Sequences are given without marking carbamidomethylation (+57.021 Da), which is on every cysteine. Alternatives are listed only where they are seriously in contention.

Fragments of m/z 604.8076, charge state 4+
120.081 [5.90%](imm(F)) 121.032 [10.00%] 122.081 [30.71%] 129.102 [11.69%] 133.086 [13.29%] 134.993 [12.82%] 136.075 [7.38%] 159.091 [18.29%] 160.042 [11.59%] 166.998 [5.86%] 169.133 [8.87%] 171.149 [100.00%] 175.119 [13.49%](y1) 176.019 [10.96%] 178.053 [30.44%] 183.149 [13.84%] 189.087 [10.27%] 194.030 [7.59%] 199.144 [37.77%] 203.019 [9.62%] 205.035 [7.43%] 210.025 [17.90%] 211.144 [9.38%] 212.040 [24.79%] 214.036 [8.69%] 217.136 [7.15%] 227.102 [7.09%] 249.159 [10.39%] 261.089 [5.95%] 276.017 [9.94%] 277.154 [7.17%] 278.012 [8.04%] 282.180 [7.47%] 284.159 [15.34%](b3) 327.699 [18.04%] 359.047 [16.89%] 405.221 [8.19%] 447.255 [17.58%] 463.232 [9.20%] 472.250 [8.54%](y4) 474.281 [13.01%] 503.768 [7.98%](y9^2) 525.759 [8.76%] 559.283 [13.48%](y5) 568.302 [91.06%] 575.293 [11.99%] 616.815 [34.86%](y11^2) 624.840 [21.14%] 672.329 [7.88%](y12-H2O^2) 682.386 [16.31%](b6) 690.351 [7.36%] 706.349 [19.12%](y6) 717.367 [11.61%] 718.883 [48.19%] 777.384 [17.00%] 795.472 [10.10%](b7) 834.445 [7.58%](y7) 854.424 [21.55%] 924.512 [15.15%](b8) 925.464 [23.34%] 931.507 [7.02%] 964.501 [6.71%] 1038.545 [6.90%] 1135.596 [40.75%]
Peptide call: SPVRELLEMEPETAKFSPAER (99%)
Modified residues: none
Monoisotopic mass: 2415.2104 Da
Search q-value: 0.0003
Protein match: Endoribonuclease Dicer (Dicer1, Q8R418)
Residues: 1846-1866
Taxon: Mus musculus

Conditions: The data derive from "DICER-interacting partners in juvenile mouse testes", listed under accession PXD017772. Sample source (organism): Mus musculus. Recorded for this sample: material: testis lysate; time: 17-18 days postpartum; treatment: anti-DICER immunoprecipitation; extract: immunoprecipitate, on-bead trypsin digest. Digestion was done with trypsin. Instrument: Q Exactive HF-X; fragmentation: HCD.